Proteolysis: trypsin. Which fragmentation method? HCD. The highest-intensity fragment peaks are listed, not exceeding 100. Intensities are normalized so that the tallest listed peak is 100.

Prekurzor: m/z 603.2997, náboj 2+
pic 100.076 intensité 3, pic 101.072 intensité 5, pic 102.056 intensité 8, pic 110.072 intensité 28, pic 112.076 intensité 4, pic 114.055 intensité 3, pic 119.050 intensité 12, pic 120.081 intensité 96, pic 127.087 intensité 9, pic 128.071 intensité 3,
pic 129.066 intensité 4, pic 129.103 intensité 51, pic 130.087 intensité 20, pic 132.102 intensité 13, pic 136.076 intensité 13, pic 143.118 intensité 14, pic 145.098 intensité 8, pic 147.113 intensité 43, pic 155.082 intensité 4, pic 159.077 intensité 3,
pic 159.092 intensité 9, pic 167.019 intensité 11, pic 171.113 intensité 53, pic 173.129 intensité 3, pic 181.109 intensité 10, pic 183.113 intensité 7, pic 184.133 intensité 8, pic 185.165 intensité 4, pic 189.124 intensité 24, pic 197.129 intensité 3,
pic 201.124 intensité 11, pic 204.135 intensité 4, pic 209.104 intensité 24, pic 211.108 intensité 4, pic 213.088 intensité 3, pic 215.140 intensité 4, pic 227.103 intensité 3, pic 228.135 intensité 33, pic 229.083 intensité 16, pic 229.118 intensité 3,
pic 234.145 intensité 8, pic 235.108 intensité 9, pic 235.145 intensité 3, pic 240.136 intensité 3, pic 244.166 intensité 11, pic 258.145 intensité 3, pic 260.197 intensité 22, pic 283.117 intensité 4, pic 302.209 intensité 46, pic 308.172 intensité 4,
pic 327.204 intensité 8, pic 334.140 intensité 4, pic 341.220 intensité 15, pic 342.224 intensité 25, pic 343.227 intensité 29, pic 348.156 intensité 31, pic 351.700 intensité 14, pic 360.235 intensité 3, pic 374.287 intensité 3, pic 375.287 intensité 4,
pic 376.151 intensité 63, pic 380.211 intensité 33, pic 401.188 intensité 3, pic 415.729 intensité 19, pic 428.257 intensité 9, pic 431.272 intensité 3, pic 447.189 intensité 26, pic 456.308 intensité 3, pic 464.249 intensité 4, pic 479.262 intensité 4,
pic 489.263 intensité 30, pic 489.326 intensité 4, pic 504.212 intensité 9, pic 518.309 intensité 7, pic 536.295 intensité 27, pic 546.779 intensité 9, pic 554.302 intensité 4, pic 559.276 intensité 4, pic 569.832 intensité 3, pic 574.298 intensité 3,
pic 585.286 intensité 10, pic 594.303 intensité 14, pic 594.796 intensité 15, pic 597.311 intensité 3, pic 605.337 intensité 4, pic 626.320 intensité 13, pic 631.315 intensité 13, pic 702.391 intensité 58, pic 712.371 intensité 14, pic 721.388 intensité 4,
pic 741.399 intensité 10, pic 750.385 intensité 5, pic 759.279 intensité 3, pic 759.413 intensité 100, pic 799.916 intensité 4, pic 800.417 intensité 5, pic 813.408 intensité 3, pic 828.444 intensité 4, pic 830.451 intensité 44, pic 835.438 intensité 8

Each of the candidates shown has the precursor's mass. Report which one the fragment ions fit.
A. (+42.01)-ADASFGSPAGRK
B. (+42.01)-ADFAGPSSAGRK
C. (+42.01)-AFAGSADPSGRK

Candidate B: (+42.01)-ADFAGPSSAGRK. Matched b and y ions: 7 for A, 18 for B and 4 for C.

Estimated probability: 99%
Ion assignments: {"101.07": "int. AG-28", "114.06": "b1", "120.08": "Imm-F", "127.09": "int. GP-28", "129.07": "int. AG", "129.10": "y1-18", "130.09": "y1-17", "147.11": "y1", "155.08": "int. GP", "159.08": "int. SA", "229.08": "b2", "334.14": "int. DFA", "342.22": "y3-18", "348.16": "a3", "351.70": "y7^2+", "360.24": "y3", "376.15": "b3", "380.21": "y8^2+", "415.73": "y9^2+", "431.27": "y4", "447.19": "b4", "489.26": "y10^2+", "504.21": "b5", "518.31": "y5", "546.78": "y11^2+", "605.34": "y6", "702.39": "y7", "741.40": "y8-18", "759.41": "y8", "830.45": "y9"}